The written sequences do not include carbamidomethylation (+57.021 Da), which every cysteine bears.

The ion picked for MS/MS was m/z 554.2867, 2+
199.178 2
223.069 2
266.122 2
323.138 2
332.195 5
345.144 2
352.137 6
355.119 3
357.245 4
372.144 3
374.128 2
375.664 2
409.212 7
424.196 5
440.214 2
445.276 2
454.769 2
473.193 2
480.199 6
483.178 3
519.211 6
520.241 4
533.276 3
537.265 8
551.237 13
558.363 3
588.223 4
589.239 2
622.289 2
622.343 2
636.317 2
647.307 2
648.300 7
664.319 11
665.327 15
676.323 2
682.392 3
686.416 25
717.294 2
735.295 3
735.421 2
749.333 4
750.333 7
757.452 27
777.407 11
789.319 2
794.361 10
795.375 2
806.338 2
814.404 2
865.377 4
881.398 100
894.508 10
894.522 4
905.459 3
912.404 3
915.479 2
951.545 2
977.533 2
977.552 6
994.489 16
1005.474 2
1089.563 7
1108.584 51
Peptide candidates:
1. LLSEQQDFK 99%
Chemical formula: C49H78N12O17; Calculated monoisotopic mass: 1106.5608 Da; Precursor mass error: -1.8 ppm; Share of listed intensity explained: 38%; Bonds covered: 7 of 8; Neutral mass: 1106.559 Da; Order not shown by the fragments: F8-K9
Assignments: 199.18 a2+ | 345.14 SEQ internal | 409.21 y3+ | 520.24 y4-NH3+ | 537.27 y4+ | 647.31 y5-H2O+ | 648.30 y5-NH3+ | 665.33 y5+ | 794.36 y6+ | 814.40 b7+ | 881.40 y7+ | 994.49 y8+

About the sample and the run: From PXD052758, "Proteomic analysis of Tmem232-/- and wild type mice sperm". Source organism: Mus musculus. Experimental condition: material: sperm from caudal epididymis; time: 8 weeks old; multiplexed genotypes: Tmem232 knockout and wild type. Cleavage enzyme: trypsin. Measured on timsTOF Pro. Peaks come from MaxQuant's processed lists, in which most multiply charged fragments are given as 1+.